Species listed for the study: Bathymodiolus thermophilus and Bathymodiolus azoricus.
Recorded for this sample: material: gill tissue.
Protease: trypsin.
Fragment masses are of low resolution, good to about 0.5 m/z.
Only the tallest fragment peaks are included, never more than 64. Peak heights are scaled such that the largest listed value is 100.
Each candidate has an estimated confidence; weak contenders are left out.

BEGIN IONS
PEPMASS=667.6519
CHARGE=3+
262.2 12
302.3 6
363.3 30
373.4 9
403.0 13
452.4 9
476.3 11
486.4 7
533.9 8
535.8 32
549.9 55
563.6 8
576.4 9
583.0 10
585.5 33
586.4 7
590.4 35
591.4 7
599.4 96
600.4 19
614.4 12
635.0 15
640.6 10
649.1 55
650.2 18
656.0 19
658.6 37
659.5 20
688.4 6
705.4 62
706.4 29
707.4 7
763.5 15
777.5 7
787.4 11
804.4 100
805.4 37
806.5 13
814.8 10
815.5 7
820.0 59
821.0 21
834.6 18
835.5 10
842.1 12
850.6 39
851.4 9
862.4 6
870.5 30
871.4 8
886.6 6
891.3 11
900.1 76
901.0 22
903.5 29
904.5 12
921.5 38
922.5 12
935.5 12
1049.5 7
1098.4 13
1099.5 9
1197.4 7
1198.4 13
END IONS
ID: AMVADKGM(+15.99)DYVVDNITSR
Assignment confidence: 95%
Runners-up: none
Formula: C83H137N23O30S2 | Calculated mass: 1999.9343 Da | Bonds covered: 11 of 17 | Observed mass: 1999.934 Da
Fragment ions: 262.2 [y2]; 302.3 [b3]; 363.3 [y3]; 403.0 [y7^2+]; 452.4 [y8^2+]; 476.3 [y4]; 533.9 [y9^2+]; 549.9 [b10^2+]; 590.4 [y5]; 599.4 [b11^2+]; 649.1 [b12^2+]; 656.0 [y11-H2O^2+]; 688.4 [y6-NH3]; 705.4 [y6]; 763.5 [b14^2+]; 804.4 [y7]; 805.4 [y7 iso1]; 814.8 [y14^2+]; 820.0 [b15^2+]; 850.6 [y15^2+]; 870.5 [b16^2+]; 886.6 [y8-NH3]; 900.1 [y16^2+]; 903.5 [y8]; 904.5 [y8 iso1]; 935.5 [b9]; 1049.5 [y9-NH3]; 1098.4 [b10]; 1099.5 [b10 iso1]; 1197.4 [b11]